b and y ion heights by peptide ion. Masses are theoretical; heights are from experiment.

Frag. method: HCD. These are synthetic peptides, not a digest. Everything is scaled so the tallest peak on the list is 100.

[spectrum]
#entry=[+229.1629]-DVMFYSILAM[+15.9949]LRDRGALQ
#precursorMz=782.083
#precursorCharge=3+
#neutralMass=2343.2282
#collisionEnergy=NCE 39
147.076	58 y1
260.160	18 y2
345.197	97 b1
408.228	4 y7^2
444.266	55 b2
464.770	18 y8^2
544.320	57 y5
575.306	89 b3
659.347	18 y6
722.374	100 b4
730.406	1 y13^2
885.438	30 b5
900.965	3 b13^2
972.470	54 b6
1000.526	3 y17^2
1085.554	16 b7
1198.638	5 b8
1269.675	3 b9

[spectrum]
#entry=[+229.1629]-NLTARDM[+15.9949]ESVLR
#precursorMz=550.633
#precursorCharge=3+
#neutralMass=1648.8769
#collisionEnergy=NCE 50
175.119	100 y1
288.203	11 y2
344.213	66 b1
387.271	12 y3
393.245	7 b5^2
450.759	17 b6^2
457.297	35 b2
474.303	20 y4
558.345	28 b3
603.346	10 y5
629.382	13 b4

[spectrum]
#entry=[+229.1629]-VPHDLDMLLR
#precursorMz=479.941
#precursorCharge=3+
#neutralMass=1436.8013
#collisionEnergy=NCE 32
175.119	14 y1
282.179	39 b3^2
288.203	5 y2
329.239	39 b1
339.692	100 b4^2
396.234	7 b5^2
401.287	7 y3
426.291	24 b2
453.748	35 b6^2
506.766	2 y8^2
519.268	6 b7^2
532.328	28 y4
555.292	4 y9^2
563.350	5 b3
575.810	2 b8^2
647.354	37 y5
678.377	5 b4
760.439	30 y6
875.466	37 y7
1012.524	2 y8

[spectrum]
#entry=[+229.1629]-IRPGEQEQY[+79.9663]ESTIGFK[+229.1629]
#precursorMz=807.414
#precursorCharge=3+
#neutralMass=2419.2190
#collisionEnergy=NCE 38
250.181	2 b2^2
343.254	8 b1
376.276	46 y1
391.740	10 b5^2
455.769	11 b6^2
499.355	15 b2
505.790	1 y7^2
520.290	26 b7^2
523.344	24 y2
580.366	100 y3
584.320	39 b8^2
693.450	29 y4
705.834	23 b9^2
755.855	2 y10^2
770.356	27 b10^2
782.472	5 b5
794.497	14 y5
813.872	10 b11^2
864.396	4 b12^2
881.529	21 y6
910.531	4 b6
1010.572	10 y7
1039.573	6 b7
1167.632	5 b8
1253.602	2 y8
1539.704	2 b10

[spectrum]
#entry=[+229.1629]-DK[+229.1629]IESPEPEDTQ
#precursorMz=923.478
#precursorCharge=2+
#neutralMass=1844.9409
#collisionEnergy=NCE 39
147.076	100 y1
248.124	51 y2
345.197	76 b1
363.151	6 y3
492.194	1 y4
564.837	18 b6^2
589.246	34 y5
629.358	64 b7^2
677.885	12 b8^2
702.455	58 b2
742.406	7 b9^2
799.919	19 b10^2
815.539	25 b3
944.582	48 b4
1031.614	24 b5
1128.667	3 b6
1257.709	21 b7
1598.831	1 b10

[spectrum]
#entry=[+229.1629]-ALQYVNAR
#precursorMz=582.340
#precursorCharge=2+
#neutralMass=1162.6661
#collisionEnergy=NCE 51
175.119	66 y1
246.156	28 y2
301.207	83 b1
360.199	10 y3
414.291	83 b2
459.267	5 y4
542.350	100 b3
622.331	5 y5
705.413	15 b4
750.389	2 y6
804.482	1 b5
863.473	2 y7

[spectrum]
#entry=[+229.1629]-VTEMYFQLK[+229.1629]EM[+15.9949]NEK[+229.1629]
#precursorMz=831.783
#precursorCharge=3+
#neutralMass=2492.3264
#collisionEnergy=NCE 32
329.239	78 b1
376.276	72 y1
430.286	28 b2
505.318	17 y2
559.329	44 b3
619.361	28 y3
626.852	11 y6^2
683.394	11 y7^2
690.369	39 b4
747.424	6 y8^2
766.397	11 y4
799.954	100 b9^2
820.958	17 y9^2
853.433	44 b5
864.476	56 b10^2
895.439	17 y5
902.489	17 y10^2
937.993	6 b11^2
968.010	17 y11^2
1000.501	67 b6
1032.531	11 y12^2
1059.536	17 b13^2
1083.055	44 y13^2
1128.560	61 b7
1241.644	11 b8